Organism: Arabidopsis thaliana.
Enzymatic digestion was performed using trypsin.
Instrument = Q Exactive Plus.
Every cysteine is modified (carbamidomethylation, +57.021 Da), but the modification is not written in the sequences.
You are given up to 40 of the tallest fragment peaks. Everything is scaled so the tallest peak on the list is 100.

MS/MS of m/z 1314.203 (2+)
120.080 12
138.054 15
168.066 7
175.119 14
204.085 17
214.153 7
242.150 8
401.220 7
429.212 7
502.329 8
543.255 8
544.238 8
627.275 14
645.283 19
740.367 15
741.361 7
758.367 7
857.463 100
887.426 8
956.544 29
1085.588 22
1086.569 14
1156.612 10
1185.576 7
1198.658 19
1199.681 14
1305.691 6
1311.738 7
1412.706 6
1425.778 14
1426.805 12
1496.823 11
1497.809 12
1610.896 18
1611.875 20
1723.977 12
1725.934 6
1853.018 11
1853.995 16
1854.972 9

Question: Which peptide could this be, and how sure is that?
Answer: QLGFDTIELNANLLEVPEETLLR
Conf.: 0.99

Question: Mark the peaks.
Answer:
| m/z | ion |
|---|---|
| 857.463 | y7 |
| 956.544 | y8 |
| 1085.588 | y9 |
| 1198.658 | y10 |
| 645.283 | b6-NH3 |
| 1610.896 | y14 |
| 175.119 | y1 |
| 1425.778 | y12 |
| 120.080 | imm. F |
| 1723.977 | y15 |
| 1853.018 | y16 |
| 1496.823 | y13 |
| 1156.612 | y20-NH3++ |
| 502.329 | y4 |
| 242.150 | b2 |
| 543.255 | b5-H2O |
| 887.426 | b8-NH3 |
| 544.238 | b5-NH3 |
| 214.153 | a2 |
| 1311.738 | y11 |
| 429.212 | b4-NH3 |
| 758.367 | b7-NH3 |
| 1185.576 | b11-NH3 |
| 1412.706 | b13-NH3 |
| 1305.691 | precursor-NH3++ |

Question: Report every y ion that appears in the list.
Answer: y1, y4, y7, y8, y9, y10, y11, y12, y13, y14, y15 and y16.

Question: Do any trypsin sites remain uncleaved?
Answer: There are none.